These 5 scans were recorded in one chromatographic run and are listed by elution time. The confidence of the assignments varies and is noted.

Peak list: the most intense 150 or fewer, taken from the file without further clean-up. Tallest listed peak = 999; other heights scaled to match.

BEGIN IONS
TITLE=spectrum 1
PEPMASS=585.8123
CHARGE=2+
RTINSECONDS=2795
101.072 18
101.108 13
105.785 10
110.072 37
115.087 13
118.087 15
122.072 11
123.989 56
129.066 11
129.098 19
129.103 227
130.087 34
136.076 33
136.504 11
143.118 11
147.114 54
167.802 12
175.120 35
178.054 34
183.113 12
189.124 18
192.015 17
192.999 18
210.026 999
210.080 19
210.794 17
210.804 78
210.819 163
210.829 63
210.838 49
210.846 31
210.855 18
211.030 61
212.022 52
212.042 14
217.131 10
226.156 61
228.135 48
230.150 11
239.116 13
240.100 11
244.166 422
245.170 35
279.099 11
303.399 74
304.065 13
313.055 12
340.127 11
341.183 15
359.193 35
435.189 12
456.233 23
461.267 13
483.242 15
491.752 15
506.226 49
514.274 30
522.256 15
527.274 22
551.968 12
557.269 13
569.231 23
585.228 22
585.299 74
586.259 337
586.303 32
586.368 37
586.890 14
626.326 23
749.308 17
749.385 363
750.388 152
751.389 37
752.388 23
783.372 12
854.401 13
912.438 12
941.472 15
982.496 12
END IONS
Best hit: KTDVTHTQAAV - low, 60% / none of these - low, 40%
Annotated peaks:
110.072: Imm-H
456.233: b8++
626.326: y6
527.274: b10++
189.124: y2
101.072: Imm-Q
118.087: y1
483.242: b9-NH3++
941.472: y9
491.752: b9++
101.108: a1
982.496: b9
230.150: b2

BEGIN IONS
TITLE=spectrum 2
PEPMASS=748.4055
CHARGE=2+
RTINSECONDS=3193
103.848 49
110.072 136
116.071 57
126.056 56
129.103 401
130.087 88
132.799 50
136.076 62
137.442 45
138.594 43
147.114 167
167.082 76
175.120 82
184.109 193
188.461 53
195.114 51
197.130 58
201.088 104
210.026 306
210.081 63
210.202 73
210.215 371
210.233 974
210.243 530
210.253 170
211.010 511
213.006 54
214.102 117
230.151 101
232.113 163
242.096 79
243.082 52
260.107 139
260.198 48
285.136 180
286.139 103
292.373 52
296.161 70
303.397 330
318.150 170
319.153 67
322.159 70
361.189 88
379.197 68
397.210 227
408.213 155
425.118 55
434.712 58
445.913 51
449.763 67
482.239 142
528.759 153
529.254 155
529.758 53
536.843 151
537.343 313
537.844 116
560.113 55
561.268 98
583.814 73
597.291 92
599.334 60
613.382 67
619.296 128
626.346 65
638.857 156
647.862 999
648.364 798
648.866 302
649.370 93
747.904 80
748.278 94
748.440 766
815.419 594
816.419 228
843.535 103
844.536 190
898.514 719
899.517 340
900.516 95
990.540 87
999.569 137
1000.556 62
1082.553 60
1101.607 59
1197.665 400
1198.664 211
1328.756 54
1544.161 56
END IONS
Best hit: EAPPTTPTSPVNRK isolated at M+1 - fairly high, 85% / none of these - very low, 15%
Modifications: none
Calculated mass: 1493.7838 Da
Intensity explained: 37%
Bonds covered: 6 of 13
Annotated peaks:
647.862: y12++
648.364: y12++ M+1
898.514: y8
129.103: y1-H2O
1197.665: y11
899.517: y8 M+1
648.866: y12++ M+2
397.210: internal-PPTT
1198.664: y11 M+1
147.114: y1
638.857: y12-H2O++
999.569: y9
201.088: b2
286.139: internal-PTS
900.516: y8 M+2
649.370: y12++ M+3
597.291: b6
130.087: y1-NH3
747.904: precursor++
296.161: internal-PPT
449.763: y8++
613.382: y5
599.334: y11++

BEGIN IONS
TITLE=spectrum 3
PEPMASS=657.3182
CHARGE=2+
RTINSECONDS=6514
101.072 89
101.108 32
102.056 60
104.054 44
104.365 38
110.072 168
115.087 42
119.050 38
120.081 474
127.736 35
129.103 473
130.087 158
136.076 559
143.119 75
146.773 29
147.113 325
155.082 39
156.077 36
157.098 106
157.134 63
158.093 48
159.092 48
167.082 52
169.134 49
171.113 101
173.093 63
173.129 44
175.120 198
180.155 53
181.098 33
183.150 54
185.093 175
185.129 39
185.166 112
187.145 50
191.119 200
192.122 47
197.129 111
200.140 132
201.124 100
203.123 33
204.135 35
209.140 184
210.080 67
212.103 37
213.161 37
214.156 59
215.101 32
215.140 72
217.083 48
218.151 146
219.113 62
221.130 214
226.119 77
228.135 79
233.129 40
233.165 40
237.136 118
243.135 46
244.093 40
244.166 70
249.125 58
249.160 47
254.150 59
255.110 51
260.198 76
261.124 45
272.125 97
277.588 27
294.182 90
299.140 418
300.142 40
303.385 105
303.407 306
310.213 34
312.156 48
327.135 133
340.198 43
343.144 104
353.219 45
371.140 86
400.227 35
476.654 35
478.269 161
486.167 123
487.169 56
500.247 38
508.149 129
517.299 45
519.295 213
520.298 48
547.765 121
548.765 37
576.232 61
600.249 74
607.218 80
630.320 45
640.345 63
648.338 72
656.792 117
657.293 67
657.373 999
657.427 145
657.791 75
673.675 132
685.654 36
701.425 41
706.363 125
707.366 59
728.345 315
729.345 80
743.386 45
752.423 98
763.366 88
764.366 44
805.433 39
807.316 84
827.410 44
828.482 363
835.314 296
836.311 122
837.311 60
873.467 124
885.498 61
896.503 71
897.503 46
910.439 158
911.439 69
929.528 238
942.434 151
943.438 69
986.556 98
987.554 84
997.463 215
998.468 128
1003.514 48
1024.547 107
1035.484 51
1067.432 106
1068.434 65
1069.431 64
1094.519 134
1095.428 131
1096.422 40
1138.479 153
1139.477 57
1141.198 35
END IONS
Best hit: AFPSFDEPQFK isolated at M+1 - high, 99%
Modifications: none
Calculated mass: 1311.6136 Da
Intensity explained: 21%
Bonds covered: 8 of 10
Annotated peaks:
120.081: Imm-F
129.103: y1-H2O
147.113: y1
997.463: y8
519.295: y4
191.119: a2
130.087: y1-NH3
910.439: y7
1094.519: y9
998.468: y8 M+1
547.765: y9++
294.182: y2
101.072: Imm-Q
763.366: y6
648.338: y5
911.439: y7 M+1
219.113: b2
102.056: Imm-E
520.298: y4 M+1
192.122: a2 M+1
764.366: y6 M+1
101.108: Imm-K

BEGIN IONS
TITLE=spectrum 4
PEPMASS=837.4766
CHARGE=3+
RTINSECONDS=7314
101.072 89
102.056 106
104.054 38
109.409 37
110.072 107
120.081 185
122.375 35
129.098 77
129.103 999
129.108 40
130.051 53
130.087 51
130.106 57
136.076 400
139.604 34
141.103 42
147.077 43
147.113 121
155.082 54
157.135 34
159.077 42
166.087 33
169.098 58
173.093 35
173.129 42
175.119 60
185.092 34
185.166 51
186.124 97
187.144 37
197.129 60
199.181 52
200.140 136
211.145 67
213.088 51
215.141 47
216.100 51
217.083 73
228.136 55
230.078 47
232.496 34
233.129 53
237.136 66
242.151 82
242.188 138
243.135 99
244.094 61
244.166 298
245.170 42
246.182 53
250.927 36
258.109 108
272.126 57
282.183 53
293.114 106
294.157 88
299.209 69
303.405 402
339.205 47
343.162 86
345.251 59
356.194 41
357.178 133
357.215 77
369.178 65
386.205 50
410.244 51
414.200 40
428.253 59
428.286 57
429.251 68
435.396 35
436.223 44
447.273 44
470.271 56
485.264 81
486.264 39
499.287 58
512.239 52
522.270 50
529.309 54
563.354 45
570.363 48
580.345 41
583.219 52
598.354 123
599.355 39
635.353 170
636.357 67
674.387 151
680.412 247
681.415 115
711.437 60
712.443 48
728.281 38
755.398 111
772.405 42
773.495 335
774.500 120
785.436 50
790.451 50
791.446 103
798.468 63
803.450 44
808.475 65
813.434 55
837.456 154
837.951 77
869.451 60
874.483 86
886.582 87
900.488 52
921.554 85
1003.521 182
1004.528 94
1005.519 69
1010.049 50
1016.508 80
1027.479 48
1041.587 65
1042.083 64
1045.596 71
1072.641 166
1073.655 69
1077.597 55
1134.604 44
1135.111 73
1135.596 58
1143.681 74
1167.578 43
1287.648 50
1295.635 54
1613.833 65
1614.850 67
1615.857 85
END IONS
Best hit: IKDAAVIGKPDEEAGELPLAFVVK isolated at M+1 - high, 99%
Modifications: none
Calculated mass: 2508.3839 Da
Intensity explained: 36%
Bonds covered: 15 of 23
Annotated peaks:
129.103: y1-H2O
773.495: y7
120.081: Imm-F
1072.641: y10
242.188: b2
357.178: internal-DAAV
598.354: b6
147.113: y1
774.500: y7 M+1
258.109: internal-DAA
102.056: Imm-E
886.582: y8
242.151: internal-AAV
357.215: b3
1143.681: y11
1135.111: y22++ M+1
299.209: internal-IGK
429.251: internal-PLAF
1613.833: y15
1041.587: y20++
1042.083: y20++ M+1
711.437: b7
345.251: y3
428.253: b4
499.287: b5
282.183: y5++
246.182: y2
410.244: b4-H2O
130.087: y1-NH3
386.205: internal-KDAA
570.363: a6
712.443: b7 M+1
339.205: b3-H2O
563.354: y5
1134.604: y22++
173.129: y3++
580.345: b6-H2O
599.355: b6 M+1

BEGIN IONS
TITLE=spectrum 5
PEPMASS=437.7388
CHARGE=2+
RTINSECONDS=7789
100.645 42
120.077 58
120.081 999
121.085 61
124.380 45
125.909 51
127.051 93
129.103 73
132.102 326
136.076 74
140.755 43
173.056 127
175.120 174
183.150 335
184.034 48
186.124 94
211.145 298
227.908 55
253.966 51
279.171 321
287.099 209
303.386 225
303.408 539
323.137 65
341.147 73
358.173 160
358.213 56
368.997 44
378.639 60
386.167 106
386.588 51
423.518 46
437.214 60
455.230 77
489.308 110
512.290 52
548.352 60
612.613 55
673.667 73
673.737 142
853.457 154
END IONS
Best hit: GDNVPIFL - high, 98%
Modifications: none
Calculated mass: 873.4596 Da
Precursor mass error: +3.9 ppm
Intensity explained: 43%
Bonds covered: 5 of 7
Annotated peaks:
120.081: Imm-F
132.102: y1
279.171: y2
287.099: b3
358.173: a4
173.056: b2
489.308: y4
386.167: b4
121.085: Imm-F M+1
358.213: internal-PIF

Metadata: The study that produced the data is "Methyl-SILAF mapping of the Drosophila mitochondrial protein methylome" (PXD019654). The analysed material came from Drosophila melanogaster. Protease used: trypsin. Precursor fragmentation: HCD.